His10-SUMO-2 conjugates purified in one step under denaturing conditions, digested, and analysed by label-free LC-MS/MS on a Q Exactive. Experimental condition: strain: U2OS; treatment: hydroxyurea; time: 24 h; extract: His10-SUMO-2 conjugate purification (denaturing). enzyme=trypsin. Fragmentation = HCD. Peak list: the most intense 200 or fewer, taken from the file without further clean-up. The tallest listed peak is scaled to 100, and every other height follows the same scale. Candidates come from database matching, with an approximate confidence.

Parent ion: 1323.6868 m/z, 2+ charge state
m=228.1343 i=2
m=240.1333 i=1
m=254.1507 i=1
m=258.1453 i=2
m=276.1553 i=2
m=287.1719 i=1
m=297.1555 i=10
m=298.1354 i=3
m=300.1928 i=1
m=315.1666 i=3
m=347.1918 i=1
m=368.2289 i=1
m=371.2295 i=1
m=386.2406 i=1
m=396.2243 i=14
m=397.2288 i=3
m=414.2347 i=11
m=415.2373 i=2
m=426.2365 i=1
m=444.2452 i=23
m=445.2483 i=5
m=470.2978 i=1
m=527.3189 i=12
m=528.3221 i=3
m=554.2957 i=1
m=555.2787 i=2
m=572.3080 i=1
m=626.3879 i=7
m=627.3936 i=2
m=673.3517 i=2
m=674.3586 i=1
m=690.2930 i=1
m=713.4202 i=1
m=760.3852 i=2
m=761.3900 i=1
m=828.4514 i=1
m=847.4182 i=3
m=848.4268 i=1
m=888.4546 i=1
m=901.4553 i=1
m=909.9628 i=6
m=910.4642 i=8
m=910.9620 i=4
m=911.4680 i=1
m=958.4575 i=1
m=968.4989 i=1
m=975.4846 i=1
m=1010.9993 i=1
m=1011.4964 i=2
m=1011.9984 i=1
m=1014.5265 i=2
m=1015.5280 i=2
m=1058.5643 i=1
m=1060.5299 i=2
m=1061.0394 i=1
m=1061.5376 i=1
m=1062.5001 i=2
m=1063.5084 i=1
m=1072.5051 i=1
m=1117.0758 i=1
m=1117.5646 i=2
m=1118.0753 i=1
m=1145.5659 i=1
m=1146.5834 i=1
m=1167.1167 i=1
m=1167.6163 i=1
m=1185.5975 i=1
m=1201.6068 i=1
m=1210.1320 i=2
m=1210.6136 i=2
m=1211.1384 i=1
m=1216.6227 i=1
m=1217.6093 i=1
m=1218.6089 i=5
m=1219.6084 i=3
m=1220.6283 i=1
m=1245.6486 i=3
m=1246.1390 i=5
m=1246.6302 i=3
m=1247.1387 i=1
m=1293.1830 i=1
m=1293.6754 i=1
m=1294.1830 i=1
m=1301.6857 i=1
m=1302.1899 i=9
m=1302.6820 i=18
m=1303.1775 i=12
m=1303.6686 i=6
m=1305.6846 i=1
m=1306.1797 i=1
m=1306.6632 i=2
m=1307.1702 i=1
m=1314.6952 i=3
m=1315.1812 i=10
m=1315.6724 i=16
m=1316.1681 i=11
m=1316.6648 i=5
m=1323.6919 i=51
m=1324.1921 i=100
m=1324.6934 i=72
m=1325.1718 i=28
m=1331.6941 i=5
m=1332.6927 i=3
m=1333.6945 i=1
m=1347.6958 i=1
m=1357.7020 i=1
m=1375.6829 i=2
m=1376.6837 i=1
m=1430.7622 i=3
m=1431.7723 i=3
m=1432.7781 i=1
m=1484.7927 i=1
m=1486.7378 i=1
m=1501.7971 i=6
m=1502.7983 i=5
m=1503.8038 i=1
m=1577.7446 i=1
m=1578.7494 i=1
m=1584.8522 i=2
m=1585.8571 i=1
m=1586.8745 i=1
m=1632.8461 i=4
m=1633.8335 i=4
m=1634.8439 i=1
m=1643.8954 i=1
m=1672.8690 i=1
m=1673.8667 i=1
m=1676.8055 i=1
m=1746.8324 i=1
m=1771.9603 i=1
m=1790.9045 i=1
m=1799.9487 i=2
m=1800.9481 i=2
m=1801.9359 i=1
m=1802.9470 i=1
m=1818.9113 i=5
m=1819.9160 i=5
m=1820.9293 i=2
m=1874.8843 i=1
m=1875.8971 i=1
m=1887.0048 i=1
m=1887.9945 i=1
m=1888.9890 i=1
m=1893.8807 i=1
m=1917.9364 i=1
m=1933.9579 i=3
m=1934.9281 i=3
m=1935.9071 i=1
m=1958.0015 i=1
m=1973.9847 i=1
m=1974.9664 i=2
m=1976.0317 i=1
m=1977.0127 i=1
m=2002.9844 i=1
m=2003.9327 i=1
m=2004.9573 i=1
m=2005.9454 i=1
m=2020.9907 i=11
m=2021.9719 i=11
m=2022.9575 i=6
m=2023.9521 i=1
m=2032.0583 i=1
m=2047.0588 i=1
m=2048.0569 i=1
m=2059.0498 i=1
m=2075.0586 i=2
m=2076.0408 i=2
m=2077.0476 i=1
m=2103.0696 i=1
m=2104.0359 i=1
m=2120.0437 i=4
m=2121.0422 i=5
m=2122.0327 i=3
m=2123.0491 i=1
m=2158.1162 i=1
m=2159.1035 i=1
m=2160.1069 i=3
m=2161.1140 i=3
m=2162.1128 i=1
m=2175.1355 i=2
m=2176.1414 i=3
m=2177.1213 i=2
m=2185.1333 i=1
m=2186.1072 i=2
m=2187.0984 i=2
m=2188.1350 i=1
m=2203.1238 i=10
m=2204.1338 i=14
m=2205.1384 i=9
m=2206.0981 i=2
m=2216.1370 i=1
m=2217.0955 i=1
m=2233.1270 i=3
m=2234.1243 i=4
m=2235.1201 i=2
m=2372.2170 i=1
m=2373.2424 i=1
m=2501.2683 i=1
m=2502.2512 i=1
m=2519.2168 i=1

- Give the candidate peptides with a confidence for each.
  (+43.01)-LASVLVSDWMAVIRSQSSTQPAEK, 99%

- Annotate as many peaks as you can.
  228.1343 (b2); 258.1453 (y2-H2O); 276.1553 (y2); 287.1719 (a3); 297.1555 (b3-H2O); 300.1928 (internal SVL); 315.1666 (b3); 347.1918 (y3); 371.2295 (internal ASVL); 386.2406 (a4); 396.2243 (b4-H2O); 397.2288 (b4-H2O isotope); 414.2347 (b4); 415.2373 (internal MAVI); 426.2365 (y4-H2O); 444.2452 (y4); 445.2483 (y4 isotope); 527.3189 (b5); 528.3221 (b5 isotope); 554.2957 (y5-H2O); 555.2787 (y5-NH3); 572.3080 (y5); 626.3879 (b6); 627.3936 (b6 isotope); 673.3517 (y6); 674.3586 (y6 isotope); 713.4202 (b7); 760.3852 (y7); 761.3900 (y7 isotope); 828.4514 (b8); 847.4182 (y8); 848.4268 (y8 isotope); 901.4553 (y16-NH3++); 909.9628 (y16++); 910.4642 (y16++ isotope); 910.9620 (y16++ 2nd isotope); 911.4680 (y16++ 3rd isotope); 958.4575 (y9-NH3); 975.4846 (y9); 1010.9993 (y18++); 1011.4964 (y18++ isotope); 1011.9984 (y18++ 2nd isotope); 1014.5265 (b9); 1015.5280 (b9 isotope); 1060.5299 (y19++); 1061.0394 (y19++ isotope); 1061.5376 (y19++ 2nd isotope); 1062.5001 (y10); 1063.5084 (y10 isotope); 1117.0758 (y20++); 1117.5646 (a10); 1145.5659 (b10); 1201.6068 (y22-NH3++); 1218.6089 (y11); 1219.6084 (y11 isotope); 1245.6486 (y23++); 1315.1812 (p-NH3++); 1315.6724 (p-NH3++ isotope); 1316.1681 (p-NH3++ 2nd isotope); 1316.6648 (p-NH3++ 3rd isotope); 1331.6941 (y12); 1332.6927 (y12 isotope); 1333.6945 (y12 2nd isotope); 1430.7622 (y13); 1431.7723 (y13 isotope); 1432.7781 (y13 2nd isotope); 1501.7971 (y14); 1502.7983 (y14 isotope); 1503.8038 (y14 2nd isotope); 1584.8522 (b14); 1585.8571 (b14 isotope); 1632.8461 (y15); 1771.9603 (a16); 1799.9487 (b16); 1800.9481 (b16 isotope); 1818.9113 (y16); 1819.9160 (y16 isotope); 1820.9293 (y16 2nd isotope); 1933.9579 (y17); 2002.9844 (y18-H2O); 2003.9327 (y18-NH3); 2020.9907 (y18); 2047.0588 (a19); 2048.0569 (a19 isotope); 2075.0586 (b19); 2120.0437 (y19); 2121.0422 (y19 isotope); 2122.0327 (y19 2nd isotope); 2123.0491 (y19 3rd isotope); 2175.1355 (a20); 2176.1414 (a20 isotope); 2186.1072 (b20-NH3); 2187.0984 (b20-NH3 isotope); 2203.1238 (b20); 2204.1338 (b20 isotope); 2205.1384 (b20 2nd isotope); 2233.1270 (y20); 2234.1243 (y20 isotope); 2235.1201 (y20 2nd isotope)

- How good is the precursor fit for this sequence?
  By calculation the m/z is 1323.6814, which means an error of +4.1 ppm.

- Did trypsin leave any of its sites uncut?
  Total missed: 1 (after R14).

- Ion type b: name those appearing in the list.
  b2, b3, b4, b5, b6, b7, b8, b9, b10, b14, b16, b19 and b20.

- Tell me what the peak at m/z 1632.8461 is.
  The signal at m/z 1632.8461 is annotated y15: the last 15 residues (MAVIRSQSSTQPAEK), charge 1+.